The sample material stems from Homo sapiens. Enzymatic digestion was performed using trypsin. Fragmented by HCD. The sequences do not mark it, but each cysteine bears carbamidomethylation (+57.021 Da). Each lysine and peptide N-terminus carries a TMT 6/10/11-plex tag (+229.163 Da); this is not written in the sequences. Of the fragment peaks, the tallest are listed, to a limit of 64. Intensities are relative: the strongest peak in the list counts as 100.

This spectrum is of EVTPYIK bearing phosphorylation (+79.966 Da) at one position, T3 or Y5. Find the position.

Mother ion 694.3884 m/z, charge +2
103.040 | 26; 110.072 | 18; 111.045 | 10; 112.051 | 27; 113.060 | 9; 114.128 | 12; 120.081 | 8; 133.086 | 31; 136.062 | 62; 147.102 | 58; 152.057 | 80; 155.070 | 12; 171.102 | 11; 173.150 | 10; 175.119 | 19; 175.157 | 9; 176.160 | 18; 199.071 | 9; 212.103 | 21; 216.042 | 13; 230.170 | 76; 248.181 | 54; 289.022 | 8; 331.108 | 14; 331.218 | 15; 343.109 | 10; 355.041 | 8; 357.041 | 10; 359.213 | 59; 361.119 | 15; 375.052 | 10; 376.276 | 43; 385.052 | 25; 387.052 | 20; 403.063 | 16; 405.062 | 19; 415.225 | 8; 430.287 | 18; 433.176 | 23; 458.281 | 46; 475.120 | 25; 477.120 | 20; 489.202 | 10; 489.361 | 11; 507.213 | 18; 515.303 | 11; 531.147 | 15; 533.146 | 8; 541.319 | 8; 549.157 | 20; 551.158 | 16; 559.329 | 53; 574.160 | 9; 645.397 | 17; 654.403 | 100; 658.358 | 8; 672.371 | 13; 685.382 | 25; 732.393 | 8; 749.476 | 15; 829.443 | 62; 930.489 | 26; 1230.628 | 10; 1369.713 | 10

What is seen for b3 at 559.329, y3 at 732.393 and y4 at 829.443 fits Y5 and does not fit T3. The modified site is Y5, giving EVTPY(+79.97)IK.

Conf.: 99%
Assigned peaks: intact tag (230.170); y4 (829.443); b1 (359.213); b3 (559.329); b2 (458.281); y1 (376.276); y5 (930.489); precursor-H2O 2+ (685.382); a2 (430.287); precursor-H3PO4 2+ (645.397); a1 (331.218); immonium Y(ph) (216.042); y2 (489.361); b3-H2O (541.319); y3 (732.393); y4 2+ (415.225)